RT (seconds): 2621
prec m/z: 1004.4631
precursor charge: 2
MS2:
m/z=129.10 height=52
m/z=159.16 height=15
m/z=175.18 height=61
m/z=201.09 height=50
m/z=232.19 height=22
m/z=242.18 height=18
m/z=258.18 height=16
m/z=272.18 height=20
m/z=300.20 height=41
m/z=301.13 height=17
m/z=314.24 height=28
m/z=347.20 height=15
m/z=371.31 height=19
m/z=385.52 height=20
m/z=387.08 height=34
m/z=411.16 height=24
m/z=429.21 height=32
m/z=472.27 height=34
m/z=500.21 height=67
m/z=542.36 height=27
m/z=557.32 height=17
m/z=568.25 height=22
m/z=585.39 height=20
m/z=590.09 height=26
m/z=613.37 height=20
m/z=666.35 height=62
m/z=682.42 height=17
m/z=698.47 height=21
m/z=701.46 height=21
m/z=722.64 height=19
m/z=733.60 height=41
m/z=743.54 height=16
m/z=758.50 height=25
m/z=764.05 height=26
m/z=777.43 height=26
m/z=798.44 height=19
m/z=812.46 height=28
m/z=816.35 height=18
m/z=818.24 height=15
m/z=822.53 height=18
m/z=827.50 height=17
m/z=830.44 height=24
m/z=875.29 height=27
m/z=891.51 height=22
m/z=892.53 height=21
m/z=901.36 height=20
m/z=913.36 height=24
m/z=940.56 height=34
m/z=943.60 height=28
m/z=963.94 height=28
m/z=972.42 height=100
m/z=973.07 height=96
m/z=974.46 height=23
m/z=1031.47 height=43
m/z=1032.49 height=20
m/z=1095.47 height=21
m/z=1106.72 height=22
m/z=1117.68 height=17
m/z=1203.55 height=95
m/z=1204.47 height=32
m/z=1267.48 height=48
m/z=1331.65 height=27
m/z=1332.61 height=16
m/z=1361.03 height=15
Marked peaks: {"175.18": "y1 +R", "1095.47": "y10", "1267.48": "y12 +GD", "698.47": "y13^2 +K", "201.09": "b2 +AE", "314.24": "b3 +L", "429.21": "b4 +D", "500.21": "b5 +A", "613.37": "b6 +L", "798.44": "b8 +KG", "913.36": "b9 +D", "411.16": "b4-H2O", "472.27": "a5", "585.39": "a6", "159.16": "W immonium"}
Call: AELDALKGDGGSSWGNQM(ox)R
Certainty: 99%
Precursor error: +0.0 ppm; Intensity explained: 25%; From protein: Peptide chain release factor 2 (prfB, A0QU58); Species: Mycolicibacterium smegmatis; Neutral mass: 2006.912 Da

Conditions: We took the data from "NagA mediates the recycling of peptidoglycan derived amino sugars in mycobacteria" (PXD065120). Organism: Mycolicibacterium smegmatis. Sample details: material: whole cells; medium: Middlebrook 7H9; time: mid-exponential phase (OD600 0.8); genotype: wild type. Protease: trypsin. Instrument used: Orbitrap Fusion. The fragment scans are low resolution (about ±0.5 m/z).